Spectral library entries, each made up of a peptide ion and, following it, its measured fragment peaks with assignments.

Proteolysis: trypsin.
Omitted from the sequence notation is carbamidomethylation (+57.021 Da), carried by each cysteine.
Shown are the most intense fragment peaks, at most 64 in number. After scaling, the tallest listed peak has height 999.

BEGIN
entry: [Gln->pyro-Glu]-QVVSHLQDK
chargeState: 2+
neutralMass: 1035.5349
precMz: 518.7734
m/z: 129.1030 Int.: 10 y1-H2O
m/z: 147.1131 Int.: 13 y1
m/z: 183.1156 Int.: 22 a2
m/z: 201.1270 Int.: 11
m/z: 225.1026 Int.: 16
m/z: 226.1128 Int.: 12
m/z: 244.1096 Int.: 11
m/z: 262.1421 Int.: 40 y2
m/z: 281.0510 Int.: 35
m/z: 310.1740 Int.: 19 b3
m/z: 338.1842 Int.: 10 internal SHL
m/z: 372.1965 Int.: 19
m/z: 373.1714 Int.: 27 y3-NH3
m/z: 390.1987 Int.: 33 y3
m/z: 397.2075 Int.: 12 b4
m/z: 466.2405 Int.: 10 internal SHLQ
m/z: 473.2813 Int.: 13
m/z: 488.2670 Int.: 11
m/z: 494.2400 Int.: 13 internal HLQD
m/z: 503.2837 Int.: 81 y4
m/z: 506.2709 Int.: 31 a5
m/z: 516.2617 Int.: 20 b5-H2O
m/z: 534.2699 Int.: 68 b5
m/z: 581.2718 Int.: 23
m/z: 602.3301 Int.: 11
m/z: 619.3546 Int.: 13 a6
m/z: 640.3402 Int.: 14 y5
m/z: 640.3445 Int.: 74
m/z: 647.3527 Int.: 41 b6
m/z: 664.3820 Int.: 10
m/z: 709.3575 Int.: 13 y6-H2O
m/z: 727.3702 Int.: 163 y6
m/z: 727.3774 Int.: 39
m/z: 775.4034 Int.: 37 b7
m/z: 809.3802 Int.: 23
m/z: 824.4146 Int.: 12
m/z: 826.4454 Int.: 50 y7
m/z: 836.4279 Int.: 16
m/z: 890.4390 Int.: 47 b8
m/z: 908.4496 Int.: 16
m/z: 1018.5259 Int.: 32
m/z: 1033.1438 Int.: 18
m/z: 1036.5479 Int.: 999 precursor
END
Certainty: 0.99

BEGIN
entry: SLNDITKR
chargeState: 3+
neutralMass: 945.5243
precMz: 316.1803
m/z: 127.0920 Int.: 34
m/z: 129.1027 Int.: 68
m/z: 130.0910 Int.: 34
m/z: 173.1289 Int.: 489 a2
m/z: 175.1183 Int.: 68 y1
m/z: 184.0671 Int.: 34
m/z: 185.0651 Int.: 50
m/z: 201.1202 Int.: 67 b2
m/z: 202.0801 Int.: 68
m/z: 228.1342 Int.: 51 internal LN
m/z: 230.0820 Int.: 51
m/z: 260.2018 Int.: 68
m/z: 310.5201 Int.: 68
m/z: 343.1727 Int.: 129
m/z: 389.2381 Int.: 67
m/z: 404.2620 Int.: 625 y3
m/z: 446.2445 Int.: 51
m/z: 447.2630 Int.: 68
m/z: 469.2770 Int.: 68
m/z: 517.3438 Int.: 439 y4
m/z: 518.3029 Int.: 187
m/z: 519.2800 Int.: 51
m/z: 555.2787 Int.: 34
m/z: 598.3491 Int.: 34
m/z: 599.2928 Int.: 34
m/z: 607.3389 Int.: 59
m/z: 615.3497 Int.: 51 y5-NH3
m/z: 616.3116 Int.: 133
m/z: 632.3724 Int.: 342 y5
m/z: 642.3624 Int.: 118
m/z: 729.3966 Int.: 92
m/z: 729.4073 Int.: 42
m/z: 746.4075 Int.: 89
m/z: 746.4139 Int.: 999 y6
m/z: 747.3926 Int.: 23
m/z: 757.3790 Int.: 68
m/z: 757.4055 Int.: 52
m/z: 859.4978 Int.: 203 y7
END
Certainty: 0.99

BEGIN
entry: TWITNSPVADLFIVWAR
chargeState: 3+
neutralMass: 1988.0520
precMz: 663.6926
m/z: 120.0844 Int.: 73
m/z: 143.1021 Int.: 36
m/z: 167.0768 Int.: 36
m/z: 175.1190 Int.: 147 y1
m/z: 187.0913 Int.: 72
m/z: 187.1487 Int.: 36
m/z: 197.1133 Int.: 36
m/z: 201.1333 Int.: 72
m/z: 215.1028 Int.: 54
m/z: 216.0971 Int.: 54 internal TN
m/z: 233.1660 Int.: 109
m/z: 260.1371 Int.: 147 a2
m/z: 261.1514 Int.: 73
m/z: 288.1364 Int.: 445 b2
m/z: 303.1370 Int.: 75
m/z: 338.1857 Int.: 129
m/z: 383.1939 Int.: 211 internal PVAD
m/z: 400.7070 Int.: 73
m/z: 401.2242 Int.: 129 b3
m/z: 432.2388 Int.: 389 y3
m/z: 447.2418 Int.: 90
m/z: 470.2233 Int.: 73
m/z: 502.2720 Int.: 82 b4
m/z: 531.3044 Int.: 868 y4
m/z: 591.3115 Int.: 73
m/z: 599.8321 Int.: 73
m/z: 616.3131 Int.: 73 b5
m/z: 618.3265 Int.: 201
m/z: 644.3829 Int.: 795 y5
m/z: 667.3047 Int.: 72
m/z: 685.3145 Int.: 338
m/z: 703.3456 Int.: 202 b6
m/z: 731.3906 Int.: 166
m/z: 785.4413 Int.: 72
m/z: 791.4508 Int.: 999 y6
m/z: 802.4369 Int.: 256
m/z: 862.4434 Int.: 84
m/z: 864.4187 Int.: 84
m/z: 899.4543 Int.: 73 b8
m/z: 904.5216 Int.: 162
m/z: 905.5457 Int.: 46
m/z: 915.5193 Int.: 203
m/z: 961.4885 Int.: 93
m/z: 1019.5549 Int.: 184 y8
m/z: 1028.6007 Int.: 91
m/z: 1067.5267 Int.: 73 b10-H2O
m/z: 1074.5382 Int.: 54
m/z: 1081.5103 Int.: 54
m/z: 1085.5304 Int.: 331 b10
m/z: 1086.5133 Int.: 54
m/z: 1090.6084 Int.: 461 y9
m/z: 1100.4928 Int.: 36
m/z: 1164.5559 Int.: 37
m/z: 1171.6826 Int.: 36 y10-H2O
m/z: 1180.5817 Int.: 175 b11-H2O
m/z: 1189.6973 Int.: 47
m/z: 1198.5786 Int.: 91
m/z: 1317.6604 Int.: 44
m/z: 1328.6300 Int.: 36 b12-NH3
m/z: 1345.6841 Int.: 73 b12
m/z: 1345.7072 Int.: 36
m/z: 1347.6704 Int.: 54
m/z: 1374.7079 Int.: 36
m/z: 1487.8345 Int.: 38
END
Certainty: 0.99